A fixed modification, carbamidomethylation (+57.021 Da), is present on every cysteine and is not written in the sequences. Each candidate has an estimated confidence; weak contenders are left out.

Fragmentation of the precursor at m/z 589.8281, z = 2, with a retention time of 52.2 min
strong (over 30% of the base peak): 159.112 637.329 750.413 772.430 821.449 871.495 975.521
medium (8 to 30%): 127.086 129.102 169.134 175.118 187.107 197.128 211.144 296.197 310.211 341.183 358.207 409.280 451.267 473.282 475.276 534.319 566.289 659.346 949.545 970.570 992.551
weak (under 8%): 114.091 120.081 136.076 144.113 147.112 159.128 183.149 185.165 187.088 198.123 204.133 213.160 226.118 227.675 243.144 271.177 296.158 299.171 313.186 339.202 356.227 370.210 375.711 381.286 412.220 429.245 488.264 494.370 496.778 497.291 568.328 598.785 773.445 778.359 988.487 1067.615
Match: SVK(+43.01)ALADYIR
Posterior probability: 90%
Calculated mass: 1177.6455 Da; Precursor error: -3.3 ppm; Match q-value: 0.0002; Species: Homo sapiens
What each peak is: 136.076 imm(Y), 159.112 a(2)+, 175.118 y(1)+, 187.107 b(2)+, 243.144 internal-K(+43.01)A, 271.177 y(2)-NH3+, 341.183 b(3)-NH3+, 356.227 internal-K(+43.01)AL, 358.207 b(3)+, 375.711 y(6)++, 412.220 b(4)-NH3+, 429.245 b(4)+, 451.267 y(3)+, 488.264 y(8)-NH3++, 496.778 y(8)++, 566.289 y(4)+, 637.329 y(5)+, 750.413 y(6)+, 821.449 y(7)+, 975.521 y(8)-NH3+, 992.551 y(8)+

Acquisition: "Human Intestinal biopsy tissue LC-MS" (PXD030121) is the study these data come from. The sample under study is from Homo sapiens. Cleaved with trypsin. Instrument = Orbitrap Exploris 480; fragmentation = HCD.